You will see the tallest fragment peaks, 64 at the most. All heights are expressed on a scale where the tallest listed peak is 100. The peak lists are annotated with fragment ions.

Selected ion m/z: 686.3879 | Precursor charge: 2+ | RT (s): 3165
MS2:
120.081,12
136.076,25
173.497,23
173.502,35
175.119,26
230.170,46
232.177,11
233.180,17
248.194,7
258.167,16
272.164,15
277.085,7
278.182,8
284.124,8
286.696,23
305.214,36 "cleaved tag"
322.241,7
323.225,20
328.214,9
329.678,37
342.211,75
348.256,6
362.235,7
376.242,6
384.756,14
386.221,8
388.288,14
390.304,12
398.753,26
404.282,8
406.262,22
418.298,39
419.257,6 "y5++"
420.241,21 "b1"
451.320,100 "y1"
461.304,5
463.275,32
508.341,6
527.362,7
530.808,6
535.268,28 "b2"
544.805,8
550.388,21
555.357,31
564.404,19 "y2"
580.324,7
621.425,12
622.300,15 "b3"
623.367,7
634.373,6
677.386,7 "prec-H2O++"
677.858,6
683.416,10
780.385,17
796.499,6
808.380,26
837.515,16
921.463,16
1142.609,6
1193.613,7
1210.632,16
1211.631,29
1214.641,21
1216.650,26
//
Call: (+304.21)-DDSADLK(+304.21) - 0.90
Theoretical neutral mass: 1370.7539 Da
Precursor mass error: +5.4 ppm
Intensity explained: 20%
Cleavages seen: 5 of 6
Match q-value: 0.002
Measured neutral mass: 1370.761 Da

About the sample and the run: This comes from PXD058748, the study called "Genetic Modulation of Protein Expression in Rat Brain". Origin (species): Rattus norvegicus. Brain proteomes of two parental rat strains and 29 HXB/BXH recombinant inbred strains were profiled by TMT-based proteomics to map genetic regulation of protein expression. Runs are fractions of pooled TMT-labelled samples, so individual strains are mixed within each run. Sample details: material: whole brain. Enzyme: trypsin. Instrument = Orbitrap Fusion; fragmentation = HCD.